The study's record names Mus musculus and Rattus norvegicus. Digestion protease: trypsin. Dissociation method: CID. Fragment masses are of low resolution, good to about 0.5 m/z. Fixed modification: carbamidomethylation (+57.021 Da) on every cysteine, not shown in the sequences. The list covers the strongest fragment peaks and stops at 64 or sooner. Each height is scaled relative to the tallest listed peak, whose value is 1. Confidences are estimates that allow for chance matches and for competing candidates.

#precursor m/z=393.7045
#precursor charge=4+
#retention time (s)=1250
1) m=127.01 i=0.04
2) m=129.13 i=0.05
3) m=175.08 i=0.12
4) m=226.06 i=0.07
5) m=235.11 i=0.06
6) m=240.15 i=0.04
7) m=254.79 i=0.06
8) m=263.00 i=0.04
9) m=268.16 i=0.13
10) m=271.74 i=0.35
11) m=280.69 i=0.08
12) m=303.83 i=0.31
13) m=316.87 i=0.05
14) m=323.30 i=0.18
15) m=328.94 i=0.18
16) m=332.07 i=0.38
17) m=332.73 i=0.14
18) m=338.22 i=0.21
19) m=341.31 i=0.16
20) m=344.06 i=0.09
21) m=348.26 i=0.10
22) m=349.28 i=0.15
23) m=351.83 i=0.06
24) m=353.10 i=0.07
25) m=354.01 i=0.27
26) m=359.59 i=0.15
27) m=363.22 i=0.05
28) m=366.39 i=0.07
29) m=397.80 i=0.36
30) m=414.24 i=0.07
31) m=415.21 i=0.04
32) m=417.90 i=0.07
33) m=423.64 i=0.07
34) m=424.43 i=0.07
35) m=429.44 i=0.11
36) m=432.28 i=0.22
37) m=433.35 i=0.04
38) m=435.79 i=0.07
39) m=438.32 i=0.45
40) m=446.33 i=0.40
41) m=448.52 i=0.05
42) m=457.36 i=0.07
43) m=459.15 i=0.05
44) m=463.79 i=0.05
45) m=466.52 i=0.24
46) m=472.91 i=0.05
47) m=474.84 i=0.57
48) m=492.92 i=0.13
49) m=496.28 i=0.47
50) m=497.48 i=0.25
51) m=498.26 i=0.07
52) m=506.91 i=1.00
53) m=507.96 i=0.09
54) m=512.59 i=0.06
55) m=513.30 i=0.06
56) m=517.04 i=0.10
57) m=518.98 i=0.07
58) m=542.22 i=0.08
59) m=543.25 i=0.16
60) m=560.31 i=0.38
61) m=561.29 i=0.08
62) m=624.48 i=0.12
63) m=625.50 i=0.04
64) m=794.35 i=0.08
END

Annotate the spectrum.
m/z 175.08: y1+ +R
m/z 432.28: y3+ +QE
m/z 560.31: y4+ +Q
m/z 280.69: y4++
m/z 349.28: y5++ +H
m/z 794.35: y6+ +P
m/z 397.80: y6++
m/z 446.33: y7++ +P
m/z 474.84: y8++ +G
m/z 359.59: y9+++ +K
m/z 268.16: b2+ +[Gln->pyro-Glu]-QR
m/z 496.28: b4+ +LD
m/z 624.48: b5+ +K
m/z 341.31: b6++ +G
m/z 438.32: b8++ +PP
m/z 506.91: b9++ +H
m/z 338.22: b9+++
m/z 414.24: y3-H2O+
m/z 543.25: y4-NH3+
m/z 363.22: b3-H2O+
m/z 429.44: b8-H2O++
m/z 240.15: a2+
m/z 433.35: y3+ iso1
m/z 561.29: y4+ iso1
m/z 625.50: b5+ iso1

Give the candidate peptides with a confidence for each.
[Gln->pyro-Glu]-QRLDKGPPHQQER - 99%

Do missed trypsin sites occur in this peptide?
2 (after R2 and K5).

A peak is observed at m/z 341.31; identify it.
The identity of the m/z 341.31 peak is b6++: the first 6 residues (QRLDKG), charge 2+.